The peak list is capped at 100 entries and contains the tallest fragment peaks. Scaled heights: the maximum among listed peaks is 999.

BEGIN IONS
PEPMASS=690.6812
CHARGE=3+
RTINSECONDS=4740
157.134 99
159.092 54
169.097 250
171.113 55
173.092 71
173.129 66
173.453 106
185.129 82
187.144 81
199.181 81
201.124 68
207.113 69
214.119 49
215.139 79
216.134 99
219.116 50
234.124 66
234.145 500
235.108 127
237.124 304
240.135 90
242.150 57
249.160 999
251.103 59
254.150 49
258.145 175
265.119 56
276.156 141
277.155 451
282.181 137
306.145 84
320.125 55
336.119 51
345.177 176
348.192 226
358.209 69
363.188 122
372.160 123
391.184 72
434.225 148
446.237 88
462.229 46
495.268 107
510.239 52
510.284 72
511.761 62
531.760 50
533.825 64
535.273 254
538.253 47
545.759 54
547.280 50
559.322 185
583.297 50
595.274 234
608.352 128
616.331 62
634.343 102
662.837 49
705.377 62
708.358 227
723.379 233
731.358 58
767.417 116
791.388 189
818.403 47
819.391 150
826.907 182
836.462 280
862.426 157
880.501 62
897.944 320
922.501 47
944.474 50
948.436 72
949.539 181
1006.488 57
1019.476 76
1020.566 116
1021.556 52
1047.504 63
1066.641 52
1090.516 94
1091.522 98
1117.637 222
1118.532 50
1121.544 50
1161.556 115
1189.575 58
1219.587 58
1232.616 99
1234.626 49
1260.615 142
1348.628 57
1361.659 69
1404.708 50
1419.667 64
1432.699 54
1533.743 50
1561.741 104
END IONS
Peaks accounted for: 276.156 = y2 +EK, 391.184 = y3 +D, 538.253 = y4 +F, 595.274 = y5 +G, 708.358 = y6 +L, 616.331 = b5, 731.358 = b6 +D, 1121.544 = b10, 1234.626 = b11 +L, 897.944 = b16^2, 258.145 = y2-H2O, 818.403 = y7-H2O, 819.391 = y7-NH3
Sequences that fit:
* KTEEKDGYVALQLGFDEK | 90%
Modifications: none
Calculated monoisotopic mass: 2069.0317 Da
Error: -4.8 ppm
Backbone bonds with an ion: 9 of 17
Residues the ladder does not order: K1-K5, G7-A10, E17-K18

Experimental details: This sample is of Fusobacterium nucleatum subsp. nucleatum ATCC 23726 origin. Recorded for this sample: strain: ATCC 23726; material: cells; genome: NZ_CP028109.1. Digestion was done with trypsin. MS2 spectra: HCD, acquired on Orbitrap Fusion.